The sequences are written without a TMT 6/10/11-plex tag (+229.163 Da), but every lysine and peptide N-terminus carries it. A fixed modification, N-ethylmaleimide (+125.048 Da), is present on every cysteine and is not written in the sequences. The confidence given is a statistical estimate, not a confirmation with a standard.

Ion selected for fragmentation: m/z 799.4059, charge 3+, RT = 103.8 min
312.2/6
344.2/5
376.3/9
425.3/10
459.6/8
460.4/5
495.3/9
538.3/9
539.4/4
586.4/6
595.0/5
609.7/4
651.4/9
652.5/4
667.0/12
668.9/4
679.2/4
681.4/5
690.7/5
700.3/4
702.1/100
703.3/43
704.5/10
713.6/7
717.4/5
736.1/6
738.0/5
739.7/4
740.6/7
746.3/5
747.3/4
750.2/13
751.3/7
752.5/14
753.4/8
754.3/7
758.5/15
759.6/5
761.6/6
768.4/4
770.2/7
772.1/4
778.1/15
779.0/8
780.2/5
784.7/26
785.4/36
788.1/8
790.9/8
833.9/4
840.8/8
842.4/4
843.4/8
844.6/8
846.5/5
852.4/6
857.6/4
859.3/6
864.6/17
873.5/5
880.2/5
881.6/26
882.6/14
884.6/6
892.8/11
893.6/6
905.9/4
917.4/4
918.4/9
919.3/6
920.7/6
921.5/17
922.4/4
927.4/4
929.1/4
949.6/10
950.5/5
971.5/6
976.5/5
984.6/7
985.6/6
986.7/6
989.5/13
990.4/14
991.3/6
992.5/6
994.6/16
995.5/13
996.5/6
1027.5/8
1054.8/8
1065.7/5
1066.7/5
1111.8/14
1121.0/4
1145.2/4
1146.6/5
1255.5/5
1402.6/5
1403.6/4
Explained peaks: [(312.2, "y2"), (425.3, "y3"), (538.3, "y4"), (651.4, "y5"), (752.5, "y6"), (881.6, "y7"), (994.6, "y8"), (1065.7, "y9"), (918.4, "b5"), (989.5, "b6"), (495.3, "b6(2+)"), (1402.6, "b9"), (702.1, "b9(2+)"), (758.5, "b10(2+)"), (1111.8, "b16(2+)"), (539.4, "y4 iso1"), (652.5, "y5 iso1"), (753.4, "y6 iso1"), (882.6, "y7 iso1"), (919.3, "b5 iso1"), (995.5, "y8 iso1"), (1403.6, "b9 iso1")]
Proposed peptides: {"CEYPAACNALETLLIHR": 0.99}
Elemental formula: C103[13C]4H167N26[15N]O31S2
Monoisotopic mass: 2395.1867 Da
Share of listed intensity explained: 35%
Bonds covered: 11 of 16
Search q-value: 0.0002
Protein: Delta-1-pyrroline-5-carboxylate synthase (Aldh18a1, Q9Z110)
Observed mass: 2395.196 Da
Order not shown by the fragments: C1-A5, C7-N8

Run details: Sampled organism(s): Mus musculus. The peptides come from proteins digested with trypsin. Acquisition: CID on LTQ Orbitrap Velos. Low-resolution MS/MS; allow 0.5 m/z on fragment masses.